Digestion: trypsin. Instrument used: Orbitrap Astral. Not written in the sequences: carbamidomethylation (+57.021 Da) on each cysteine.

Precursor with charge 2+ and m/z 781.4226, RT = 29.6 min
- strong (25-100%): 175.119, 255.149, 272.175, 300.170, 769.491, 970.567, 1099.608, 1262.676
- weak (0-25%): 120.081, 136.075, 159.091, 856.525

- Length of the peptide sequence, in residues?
  Peptide length = 13 residues.

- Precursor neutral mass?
  The calculation (m/z − 1.00728) × 2 returns 1560.831 Da.

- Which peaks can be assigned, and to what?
  - Imm-Y, 136.075
- Imm-W, 159.091
- y1, 175.119
- a2, 272.175
- b2, 300.170
- y7, 769.491
- y8, 856.525
- y9, 970.567
- y10, 1099.608
- y11, 1262.676

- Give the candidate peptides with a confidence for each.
  WIYENSPAVLTLR (prob. 0.99)

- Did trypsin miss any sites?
  No.

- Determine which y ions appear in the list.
  y1, y7, y8, y9, y10 and y11.

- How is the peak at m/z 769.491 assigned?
  For m/z 769.491, the assignment is y7: the last 7 residues (PAVLTLR), charge 1+.